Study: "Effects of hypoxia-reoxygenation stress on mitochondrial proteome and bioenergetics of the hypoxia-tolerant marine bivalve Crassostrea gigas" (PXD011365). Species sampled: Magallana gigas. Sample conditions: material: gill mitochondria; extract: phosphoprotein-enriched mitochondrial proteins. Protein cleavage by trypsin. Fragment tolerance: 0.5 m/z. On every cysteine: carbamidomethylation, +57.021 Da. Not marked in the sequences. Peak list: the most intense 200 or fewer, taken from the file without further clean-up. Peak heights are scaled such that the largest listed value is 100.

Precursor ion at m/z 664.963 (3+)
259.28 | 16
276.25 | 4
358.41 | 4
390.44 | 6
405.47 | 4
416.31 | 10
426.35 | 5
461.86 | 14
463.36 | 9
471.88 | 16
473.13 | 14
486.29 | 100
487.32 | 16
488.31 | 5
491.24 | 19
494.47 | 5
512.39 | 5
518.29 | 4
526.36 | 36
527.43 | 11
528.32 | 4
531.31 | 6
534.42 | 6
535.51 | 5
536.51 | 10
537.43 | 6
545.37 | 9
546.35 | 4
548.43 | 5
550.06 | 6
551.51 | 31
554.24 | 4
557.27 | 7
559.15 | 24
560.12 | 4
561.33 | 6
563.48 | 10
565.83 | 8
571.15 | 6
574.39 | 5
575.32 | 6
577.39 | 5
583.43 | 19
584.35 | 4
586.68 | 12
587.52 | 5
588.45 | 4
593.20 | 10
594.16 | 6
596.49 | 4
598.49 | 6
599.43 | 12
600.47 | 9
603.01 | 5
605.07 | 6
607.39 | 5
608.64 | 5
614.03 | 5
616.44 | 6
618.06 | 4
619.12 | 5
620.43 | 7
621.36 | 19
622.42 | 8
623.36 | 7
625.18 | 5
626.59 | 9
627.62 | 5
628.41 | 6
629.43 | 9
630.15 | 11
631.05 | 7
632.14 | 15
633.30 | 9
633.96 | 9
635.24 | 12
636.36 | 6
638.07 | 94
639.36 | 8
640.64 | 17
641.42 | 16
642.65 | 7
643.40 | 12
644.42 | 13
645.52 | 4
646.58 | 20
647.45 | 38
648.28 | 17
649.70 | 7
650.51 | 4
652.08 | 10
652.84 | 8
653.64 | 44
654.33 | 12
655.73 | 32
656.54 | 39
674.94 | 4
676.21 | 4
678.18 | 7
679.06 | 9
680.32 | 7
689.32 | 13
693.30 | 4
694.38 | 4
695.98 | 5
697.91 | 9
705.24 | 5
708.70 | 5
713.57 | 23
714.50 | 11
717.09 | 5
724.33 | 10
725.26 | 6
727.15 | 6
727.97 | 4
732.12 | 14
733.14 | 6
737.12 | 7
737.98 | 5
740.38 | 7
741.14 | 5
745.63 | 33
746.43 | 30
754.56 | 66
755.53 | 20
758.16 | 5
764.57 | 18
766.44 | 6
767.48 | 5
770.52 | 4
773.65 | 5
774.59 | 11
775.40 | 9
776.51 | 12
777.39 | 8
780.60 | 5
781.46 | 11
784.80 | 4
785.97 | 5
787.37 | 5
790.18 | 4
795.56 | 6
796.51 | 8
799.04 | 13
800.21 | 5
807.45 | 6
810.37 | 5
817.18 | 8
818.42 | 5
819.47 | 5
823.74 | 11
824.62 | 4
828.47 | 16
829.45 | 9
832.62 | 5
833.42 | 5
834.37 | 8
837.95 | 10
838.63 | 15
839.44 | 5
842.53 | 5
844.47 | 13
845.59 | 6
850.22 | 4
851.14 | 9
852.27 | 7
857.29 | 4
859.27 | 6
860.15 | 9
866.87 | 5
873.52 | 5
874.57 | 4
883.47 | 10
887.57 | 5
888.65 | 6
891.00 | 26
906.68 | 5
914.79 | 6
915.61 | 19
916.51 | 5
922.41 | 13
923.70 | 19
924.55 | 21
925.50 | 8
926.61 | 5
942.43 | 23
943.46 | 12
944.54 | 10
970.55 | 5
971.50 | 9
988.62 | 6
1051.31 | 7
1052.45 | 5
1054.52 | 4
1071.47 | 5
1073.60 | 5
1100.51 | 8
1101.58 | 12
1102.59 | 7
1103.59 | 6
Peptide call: AFHYGDCAENDNLPLEK
How sure: almost certain, 99%
Modified residues: only the fixed ones
Elemental formula: C86H125N23O30S
Monoisotopic mass: 1991.8683 Da
Intensity explained: 21%
Marked peaks:
| m/z | ion |
|---|---|
| 276.25 | y2 |
| 461.86 | b8(2+) |
| 471.88 | y8(2+) |
| 486.29 | y4 |
| 487.32 | y4 iso1 |
| 526.36 | b9(2+) |
| 536.51 | y9(2+) |
| 583.43 | b10(2+) |
| 599.43 | y5 |
| 640.64 | b11(2+) |
| 652.08 | y11(2+) |
| 697.91 | b12(2+) |
| 713.57 | y6 |
| 714.50 | y6 iso1 |
| 754.56 | b13(2+) |
| 828.47 | y7 |
| 829.45 | y7 iso1 |
| 922.41 | b8 |
| 942.43 | y8 |
| 943.46 | y8 iso1 |
| 1051.31 | b9 |
| 1052.45 | b9 iso1 |